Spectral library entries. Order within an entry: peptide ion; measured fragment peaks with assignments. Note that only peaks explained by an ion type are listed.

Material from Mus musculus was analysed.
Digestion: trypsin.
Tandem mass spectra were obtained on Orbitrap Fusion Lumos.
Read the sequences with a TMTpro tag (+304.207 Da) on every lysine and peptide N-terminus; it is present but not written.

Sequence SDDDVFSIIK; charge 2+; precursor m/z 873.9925
305.214; 413 (tag ion)
392.248; 147 (b1)
451.320; 999 (y1)
507.275; 241 (b2)
564.404; 640 (y2)
622.295; 147 (b3)
677.488; 131 (y3)
737.328; 818 (b4)
764.521; 280 (y4)
836.396; 647 (b5)
911.589; 298 (y5)
983.465; 478 (b6)
1010.652; 206 (y6)
1042.503; 134 (a7)
1052.487; 516 (b7-H2O)
1070.497; 506 (b7)
1155.584; 129 (a8)
1165.570; 354 (b8-H2O)
1183.581; 204 (b8)
1296.666; 265 (b9)
Probability: 0.99

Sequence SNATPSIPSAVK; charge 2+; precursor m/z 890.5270
305.214; 162 (tag ion)
355.197; 79 (internal-PSAV)
392.246; 173 (b1)
451.320; 536 (y1)
506.288; 161 (b2)
549.331; 178 (a3)
550.388; 227 (y2)
577.326; 341 (b3)
621.425; 101 (y3)
650.379; 159 (a4)
678.374; 619 (b4)
805.510; 999 (y5)
844.440; 79 (b6-H2O)
862.456; 198 (b6)
947.550; 124 (a7)
957.534; 150 (b7-H2O)
975.542; 347 (b7)
1102.676; 298 (y8)
Probability: 0.99